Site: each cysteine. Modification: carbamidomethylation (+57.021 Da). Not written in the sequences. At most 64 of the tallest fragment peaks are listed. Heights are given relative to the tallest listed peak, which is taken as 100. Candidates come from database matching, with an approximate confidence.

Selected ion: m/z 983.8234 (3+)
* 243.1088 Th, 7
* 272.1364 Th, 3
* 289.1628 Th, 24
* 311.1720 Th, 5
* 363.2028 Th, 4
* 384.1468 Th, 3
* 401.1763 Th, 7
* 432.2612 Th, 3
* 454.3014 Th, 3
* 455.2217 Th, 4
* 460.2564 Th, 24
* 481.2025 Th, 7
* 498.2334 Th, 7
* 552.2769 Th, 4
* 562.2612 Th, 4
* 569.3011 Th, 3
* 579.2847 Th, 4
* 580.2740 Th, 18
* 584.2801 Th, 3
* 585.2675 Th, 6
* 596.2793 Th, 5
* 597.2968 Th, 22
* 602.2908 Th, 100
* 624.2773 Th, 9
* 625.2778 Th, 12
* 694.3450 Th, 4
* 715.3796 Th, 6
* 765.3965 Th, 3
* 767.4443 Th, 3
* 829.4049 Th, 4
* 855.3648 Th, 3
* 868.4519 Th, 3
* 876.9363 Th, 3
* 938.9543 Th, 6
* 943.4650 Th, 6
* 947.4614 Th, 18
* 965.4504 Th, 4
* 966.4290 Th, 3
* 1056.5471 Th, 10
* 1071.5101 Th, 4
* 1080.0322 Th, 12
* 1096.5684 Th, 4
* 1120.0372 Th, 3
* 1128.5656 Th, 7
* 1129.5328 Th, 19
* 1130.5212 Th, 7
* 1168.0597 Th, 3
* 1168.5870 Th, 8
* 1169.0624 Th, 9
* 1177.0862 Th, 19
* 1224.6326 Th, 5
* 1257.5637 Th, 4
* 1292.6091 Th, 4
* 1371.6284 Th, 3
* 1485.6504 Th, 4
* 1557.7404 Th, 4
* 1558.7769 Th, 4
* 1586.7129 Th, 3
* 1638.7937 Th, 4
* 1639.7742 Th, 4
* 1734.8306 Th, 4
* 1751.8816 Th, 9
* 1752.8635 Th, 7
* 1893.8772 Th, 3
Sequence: GTQNPVPPPPAPPLTNNQGENNIPTDNR
Confidence in the match: 99%
Could also be: none
Modified residues: none; Formula: C125H197N39O44; Calculated monoisotopic mass: 2948.4377 Da; Error: +3.6 ppm; Matched intensity: 75%; Measured neutral mass: 2948.448 Da
Marked peaks: 243.1088 (internal QN) | 272.1364 (y2-17) | 289.1628 (y2) | 311.1720 (internal NPV) | 363.2028 (internal PPPA) | 384.1468 (b4-17) | 401.1763 (b4) | 460.2564 (internal PPPPA) | 481.2025 (b5-17) | 498.2334 (b5) | 579.2847 (b6-18) | 580.2740 (b6-17) | 584.2801 (y5-18) | 585.2675 (y5-17) | 597.2968 (b6) | 602.2908 (y5) | 694.3450 (b7) | 715.3796 (y6) | 829.4049 (y7) | 938.9543 (y17-17^2+) | 943.4650 (y8) | 947.4614 (y17^2+) | 1056.5471 (b11) | 1071.5101 (y20-17^2+) | 1080.0322 (y20^2+) | 1120.0372 (y21-17^2+) | 1128.5656 (y21^2+) | 1129.5328 (y10) | 1168.0597 (y22-18^2+) | 1168.5870 (y22-17^2+) | 1177.0862 (y22^2+) | 1257.5637 (y11) | 1371.6284 (y12) | 1485.6504 (y13) | 1586.7129 (y14) | 1893.8772 (y17)

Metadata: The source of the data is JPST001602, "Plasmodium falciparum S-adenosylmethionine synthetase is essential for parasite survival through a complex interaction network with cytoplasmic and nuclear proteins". Sample conditions: organism: Plasmodium falciparum; strain: NF54; extract: streptavidin pull-down of biotinylated proteins; method: nanoLC-MS/MS Orbitrap Exploris 480 DDA positive mode. Proteins were cut into peptides with trypsin. Fragmentation used: HCD.